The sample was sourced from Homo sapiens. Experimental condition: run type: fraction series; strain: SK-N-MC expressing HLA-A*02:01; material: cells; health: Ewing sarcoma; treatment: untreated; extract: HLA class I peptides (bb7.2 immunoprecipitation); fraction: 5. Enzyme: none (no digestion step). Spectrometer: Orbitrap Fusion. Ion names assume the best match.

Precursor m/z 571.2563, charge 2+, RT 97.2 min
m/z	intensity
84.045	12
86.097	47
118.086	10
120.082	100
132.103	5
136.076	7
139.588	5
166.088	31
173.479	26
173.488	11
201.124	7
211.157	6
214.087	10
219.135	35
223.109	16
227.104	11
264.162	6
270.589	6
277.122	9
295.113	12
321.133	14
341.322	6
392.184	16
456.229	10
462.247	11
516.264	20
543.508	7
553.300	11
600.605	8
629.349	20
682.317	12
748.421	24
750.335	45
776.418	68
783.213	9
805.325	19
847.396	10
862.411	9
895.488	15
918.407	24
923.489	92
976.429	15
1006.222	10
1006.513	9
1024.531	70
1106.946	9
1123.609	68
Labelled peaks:
* 84.045 = imm. E-H2O
* 120.082 = imm. F
* 166.088 = y1
* 277.122 = y2-H2O
* 295.113 = b2
* 392.184 = y3
* 456.229 = internal-PPNF
* 750.335 = b6
* 847.396 = b7
* 976.429 = b8
Peptide candidates:
1. FM[Oxidation]PPNFPEF	99%
Formula: C56H72N10O14S
Precursor mass error: +2.7 ppm
Backbone bonds with an ion: 4 of 8
Protein: Microtubule-actin cross-linking factor 1, isoforms 6/7 (MACF1, O94854)
Location: 136-144
Protein's organism: Homo sapiens
Precursor neutral mass: 1140.498 Da
Order taken from the database: F1-M2, P3-F6
Looks chimeric with: RVMELFFTV/2 at m/z 571.31, with y1 118.086, y2 219.135, b4 516.264, b5 629.349, b6 776.418, b7 923.489, b8 1024.531